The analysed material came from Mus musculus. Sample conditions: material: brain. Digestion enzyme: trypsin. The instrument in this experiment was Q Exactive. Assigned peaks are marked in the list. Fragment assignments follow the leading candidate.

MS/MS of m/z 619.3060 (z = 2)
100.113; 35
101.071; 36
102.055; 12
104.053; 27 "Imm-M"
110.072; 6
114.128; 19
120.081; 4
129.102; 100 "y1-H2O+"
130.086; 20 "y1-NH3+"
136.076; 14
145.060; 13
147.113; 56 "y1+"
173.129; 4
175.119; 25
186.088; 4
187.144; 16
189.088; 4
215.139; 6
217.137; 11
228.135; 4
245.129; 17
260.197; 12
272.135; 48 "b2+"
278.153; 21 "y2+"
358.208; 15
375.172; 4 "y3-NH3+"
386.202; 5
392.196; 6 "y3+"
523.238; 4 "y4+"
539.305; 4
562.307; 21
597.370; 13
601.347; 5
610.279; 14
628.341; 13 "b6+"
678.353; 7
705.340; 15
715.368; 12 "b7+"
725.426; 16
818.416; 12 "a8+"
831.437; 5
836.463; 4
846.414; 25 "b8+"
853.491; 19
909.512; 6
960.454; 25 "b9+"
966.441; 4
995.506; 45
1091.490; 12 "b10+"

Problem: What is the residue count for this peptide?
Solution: The peptide has 11 residues.

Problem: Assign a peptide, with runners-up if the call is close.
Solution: RN(+0.98)GSIVSMNMK
Match probability: 0.99

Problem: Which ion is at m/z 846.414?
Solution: For m/z 846.414, the assignment is b8+: the first 8 residues (RNGSIVSM), charge 1+.

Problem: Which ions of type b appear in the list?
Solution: b2, b6, b7, b8, b9 and b10.

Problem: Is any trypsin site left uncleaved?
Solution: Count: 1. Location: after R1.

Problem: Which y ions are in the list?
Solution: y1, y2, y3 and y4.